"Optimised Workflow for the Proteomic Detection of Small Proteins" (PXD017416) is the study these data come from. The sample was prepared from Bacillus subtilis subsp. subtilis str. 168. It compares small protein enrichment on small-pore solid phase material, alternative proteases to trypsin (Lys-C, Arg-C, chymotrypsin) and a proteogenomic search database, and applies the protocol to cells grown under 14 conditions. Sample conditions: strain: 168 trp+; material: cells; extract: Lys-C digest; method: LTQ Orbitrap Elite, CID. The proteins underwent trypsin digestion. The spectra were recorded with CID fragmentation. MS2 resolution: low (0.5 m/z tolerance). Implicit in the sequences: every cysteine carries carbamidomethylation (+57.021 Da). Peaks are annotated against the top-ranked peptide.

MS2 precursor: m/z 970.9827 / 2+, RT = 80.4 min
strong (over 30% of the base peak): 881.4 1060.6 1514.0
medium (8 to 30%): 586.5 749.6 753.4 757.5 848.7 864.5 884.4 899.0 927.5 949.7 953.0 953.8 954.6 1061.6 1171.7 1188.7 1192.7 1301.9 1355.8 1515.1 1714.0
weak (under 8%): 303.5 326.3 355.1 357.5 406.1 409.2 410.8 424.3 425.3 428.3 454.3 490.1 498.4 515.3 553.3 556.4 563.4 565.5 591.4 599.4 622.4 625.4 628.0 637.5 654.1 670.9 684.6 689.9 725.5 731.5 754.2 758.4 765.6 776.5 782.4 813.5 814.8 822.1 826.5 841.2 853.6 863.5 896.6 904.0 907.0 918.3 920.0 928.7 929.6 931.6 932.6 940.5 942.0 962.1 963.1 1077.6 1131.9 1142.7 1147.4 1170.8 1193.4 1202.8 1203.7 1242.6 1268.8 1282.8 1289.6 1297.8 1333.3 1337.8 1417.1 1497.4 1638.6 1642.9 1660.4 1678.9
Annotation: 303.5 (y3 +GVK), 586.5 (y6 +PAD), 749.6 (y7 +Y), 1060.6 (y10 +PVD), 1188.7 (y11 +Q), 1301.9 (y12 +L), 1514.0 (y14 +PD), 757.5 (y14++), 1642.9 (y15 +E), 1714.0 (y16 +A), 428.3 (b4), 753.4 (b7 +PDL), 881.4 (b8 +Q), 1077.6 (b10 +PV), 1192.7 (b11 +D), 1355.8 (b12 +Y), 731.5 (y7-H2O), 1170.8 (y11-H2O), 1171.7 (y11-NH3), 848.7 (y16-H2O++), 622.4 (b6-H2O), 863.5 (b8-H2O), 1337.8 (b12-H2O), 1678.9 (b16-NH3), 725.5 (a7), 853.6 (a8), 864.5 (y8 or b8-NH3), 754.2 (b7 iso1), 1061.6 (y10 iso1), 1515.1 (y14 iso1)
Possible identities:
1. VQAEPDLQPVDYPADGVK, 0.99
Elemental formula: C86H133N21O30
Monoisotopic mass: 1939.9527 Da
Error: -1.0 ppm
Explained intensity: 60%
Bonds covered: 10 of 17
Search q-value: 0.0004
Protein: Cephalosporin-C deacetylase (cah, P94388)
Organism: Bacillus subtilis
Measured neutral mass: 1939.951 Da
Order taken from the database: V1-Q2, P5-D6, P9-V10, P13-D15, G16-K18